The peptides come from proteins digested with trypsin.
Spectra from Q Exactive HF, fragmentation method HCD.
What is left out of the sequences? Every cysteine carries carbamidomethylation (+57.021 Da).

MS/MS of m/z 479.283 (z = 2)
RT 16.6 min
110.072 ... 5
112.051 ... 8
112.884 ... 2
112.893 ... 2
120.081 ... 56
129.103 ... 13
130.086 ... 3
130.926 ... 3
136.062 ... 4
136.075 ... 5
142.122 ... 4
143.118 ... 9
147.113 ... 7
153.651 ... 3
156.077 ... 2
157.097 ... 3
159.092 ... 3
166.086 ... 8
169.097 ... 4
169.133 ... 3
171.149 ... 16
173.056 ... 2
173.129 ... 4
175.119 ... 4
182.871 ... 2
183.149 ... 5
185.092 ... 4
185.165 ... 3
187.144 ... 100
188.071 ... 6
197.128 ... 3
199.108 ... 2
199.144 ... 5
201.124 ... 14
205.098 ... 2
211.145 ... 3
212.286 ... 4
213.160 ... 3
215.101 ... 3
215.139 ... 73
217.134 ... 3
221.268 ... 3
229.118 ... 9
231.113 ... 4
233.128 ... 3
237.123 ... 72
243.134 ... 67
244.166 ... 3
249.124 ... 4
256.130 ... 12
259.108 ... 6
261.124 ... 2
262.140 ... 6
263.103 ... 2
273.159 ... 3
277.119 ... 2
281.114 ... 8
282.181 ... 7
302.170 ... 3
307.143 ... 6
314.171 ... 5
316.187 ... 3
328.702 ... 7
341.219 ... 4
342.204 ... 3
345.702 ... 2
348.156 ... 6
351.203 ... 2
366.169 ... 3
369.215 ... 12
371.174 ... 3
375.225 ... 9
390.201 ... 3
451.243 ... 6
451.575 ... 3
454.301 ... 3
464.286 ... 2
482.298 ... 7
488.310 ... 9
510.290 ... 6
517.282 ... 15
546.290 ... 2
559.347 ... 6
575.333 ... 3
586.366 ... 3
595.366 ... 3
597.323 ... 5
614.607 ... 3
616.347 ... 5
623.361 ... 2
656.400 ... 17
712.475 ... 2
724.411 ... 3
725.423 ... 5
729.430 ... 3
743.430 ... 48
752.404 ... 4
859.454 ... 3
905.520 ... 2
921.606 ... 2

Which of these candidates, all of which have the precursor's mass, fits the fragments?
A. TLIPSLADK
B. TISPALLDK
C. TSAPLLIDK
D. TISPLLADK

Final answer: B, TISPALLDK. Compare the matched b and y ions: 4 for A, 10 for B, 4 for C and 8 for D.

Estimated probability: 99%
Ion assignments:
y1 147.113
y2 262.140
y3 375.225
y4 488.310
y5 559.347
y6 656.400
y6(2+) 328.702
y7 743.430
b2 215.139
b3 302.170
y1-H2O 129.103
y1-NH3 130.086
y7-H2O 725.423
b2-H2O 197.128
a2 187.144
internal SPA 256.130
internal PAL 282.181
internal LLD 342.204
internal ISPA 369.215
internal PALLD 510.290